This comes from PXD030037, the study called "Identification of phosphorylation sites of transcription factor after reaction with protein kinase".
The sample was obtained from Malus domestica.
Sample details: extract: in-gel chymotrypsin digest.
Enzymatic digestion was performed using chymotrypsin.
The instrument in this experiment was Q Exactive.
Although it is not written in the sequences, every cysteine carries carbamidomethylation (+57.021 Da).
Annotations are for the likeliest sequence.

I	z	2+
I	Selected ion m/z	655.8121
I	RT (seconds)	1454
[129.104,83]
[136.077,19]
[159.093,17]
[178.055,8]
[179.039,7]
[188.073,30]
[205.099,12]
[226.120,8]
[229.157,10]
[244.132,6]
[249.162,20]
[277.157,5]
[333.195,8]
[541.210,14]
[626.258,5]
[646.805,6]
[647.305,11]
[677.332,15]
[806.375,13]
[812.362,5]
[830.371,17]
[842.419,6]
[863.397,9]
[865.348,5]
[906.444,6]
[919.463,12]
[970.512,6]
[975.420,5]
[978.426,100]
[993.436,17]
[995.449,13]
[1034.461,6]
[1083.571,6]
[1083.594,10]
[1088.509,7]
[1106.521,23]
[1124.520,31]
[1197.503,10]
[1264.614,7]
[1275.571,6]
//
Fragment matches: 136.077 imm(Y); 159.093 imm(W); 205.099 y1; 244.132 int(DK); 249.162 a2; 277.157 b2; 333.195 y2; 646.805 precursor-H2O++; 677.332 b5; 806.375 b6; 863.397 b7; 978.426 b8; 1034.461 y8; 1088.509 b9-H2O; 1106.521 b9
Best match: LYERDEGDKW
P(correct): 99%
Monoisotopic mass: 1309.5939 Da | Precursor mass error: +12.0 ppm | Protein: Glutathione S-transferase class-mu 26 kDa isozyme (P08515) | Protein positions: 32-41 | Observed mass: 1309.610 Da | Peptide ends: one end was not made by the enzyme | Residues whose order the peaks leave open: L1-Y2, E3-D5